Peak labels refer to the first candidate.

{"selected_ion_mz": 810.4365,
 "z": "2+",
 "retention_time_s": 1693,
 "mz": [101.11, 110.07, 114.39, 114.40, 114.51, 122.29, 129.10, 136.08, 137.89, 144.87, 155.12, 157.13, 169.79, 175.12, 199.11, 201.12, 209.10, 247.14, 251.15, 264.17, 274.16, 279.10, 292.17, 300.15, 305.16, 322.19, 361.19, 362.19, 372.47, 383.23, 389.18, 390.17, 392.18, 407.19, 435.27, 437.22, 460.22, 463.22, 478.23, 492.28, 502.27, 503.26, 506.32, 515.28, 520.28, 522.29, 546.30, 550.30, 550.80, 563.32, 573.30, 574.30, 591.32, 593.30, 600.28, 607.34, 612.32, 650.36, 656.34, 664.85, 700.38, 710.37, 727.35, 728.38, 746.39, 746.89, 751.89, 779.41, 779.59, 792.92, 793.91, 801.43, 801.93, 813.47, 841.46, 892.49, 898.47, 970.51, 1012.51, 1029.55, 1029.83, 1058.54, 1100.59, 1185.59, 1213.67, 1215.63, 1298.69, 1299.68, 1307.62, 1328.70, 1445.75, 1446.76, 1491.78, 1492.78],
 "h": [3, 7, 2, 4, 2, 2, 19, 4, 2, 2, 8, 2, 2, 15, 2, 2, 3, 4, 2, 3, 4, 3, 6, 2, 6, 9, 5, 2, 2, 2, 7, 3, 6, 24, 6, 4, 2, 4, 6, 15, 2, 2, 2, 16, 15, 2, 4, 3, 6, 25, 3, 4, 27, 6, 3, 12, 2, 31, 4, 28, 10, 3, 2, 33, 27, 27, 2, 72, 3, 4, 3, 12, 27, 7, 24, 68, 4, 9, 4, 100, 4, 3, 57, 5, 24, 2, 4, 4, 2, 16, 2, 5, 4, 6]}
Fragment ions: y1 +R = 175.12 | y2 +F = 322.19 | y3 +I = 435.27 | y4 +A = 506.32 | y6 +SG = 650.36 | y7 +E = 779.41 | y8 +I = 892.49 | y9 +H = 1029.55 | y9²⁺ = 515.28 | y10 +A = 1100.59 | y10²⁺ = 550.80 | y11 +L = 1213.67 | y11²⁺ = 607.34 | y12 +D = 1328.70 | y12²⁺ = 664.85 | y13 +Y = 1491.78 | y13²⁺ = 746.39 | b2 +KY = 292.17 | b3 +D = 407.19 | b4 +L = 520.28 | b5 +A = 591.32 | b6 +H = 728.38 | b7 +I = 841.46 | b8 +E = 970.51 | b11 +SGA = 1185.59 | b11²⁺ = 593.30 | b12 +I = 1298.69 | b13 +F = 1445.75 | y2-NH3 = 305.16 | y5-NH3 = 546.30 | y12-NH3²⁺ = 656.34 | b2-H2O = 274.16 | b3-H2O = 389.18 | b3-NH3 = 390.17 | b4-H2O = 502.27 | b5-H2O = 573.30 | b6-H2O = 710.37 | a1 = 101.11 | a2 = 264.17 | a4 = 492.28 | a5 = 563.32 | a6 = 700.38 | a7 = 813.47 | parent-H2O²⁺ = 801.43 | parent-NH3²⁺ = 801.93 | internal-AH = 209.10 | internal-HI = 251.15 | internal-YD = 279.10 | internal-DLA = 300.15 | internal-YDL = 392.18 | internal-DLAH = 437.22 | internal-YDLA = 463.22 | imm H = 110.07 | imm Y = 136.08 | y13²⁺ iso1 = 746.89 | b12 iso1 = 1299.68 | y13 iso1 = 1492.78
Top candidate: KYDLAHIESGAIFR
Estimated confidence: 99%
Matched intensity: 87%
Bond coverage: 12 of 13
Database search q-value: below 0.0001
Precursor neutral mass: 1618.858 Da
Stretches of unproven order: S9-G10

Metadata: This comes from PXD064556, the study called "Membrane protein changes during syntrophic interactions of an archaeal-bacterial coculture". Species in the dataset: Nitratidesulfovibrio vulgaris str. Hildenborough and Methanococcus maripaludis S2. Sample details: material: whole cells; medium: CCMA medium, anaerobic, 37 °C; time: stationary phase. Digestion: trypsin. Recorded with HCD fragmentation (instrument: Orbitrap Exploris 480).